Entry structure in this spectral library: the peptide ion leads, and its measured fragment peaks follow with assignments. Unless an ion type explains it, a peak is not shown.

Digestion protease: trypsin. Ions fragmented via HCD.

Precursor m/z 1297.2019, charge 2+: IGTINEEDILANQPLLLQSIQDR
175.119: 31 = y1,
290.146: 11 = y2,
418.206: 16 = y3,
531.287: 9 = y4,
746.381: 22 = y6,
854.392: 12 = b8-H2O,
859.465: 45 = y7,
872.398: 22 = b8,
967.469: 12 = b9-H2O,
972.541: 22 = y8,
985.482: 17 = b9,
1182.683: 100 = y10,
1310.741: 29 = y11,
1424.776: 35 = y12,
1495.821: 49 = y13,
1608.898: 39 = y14
P(correct): 0.99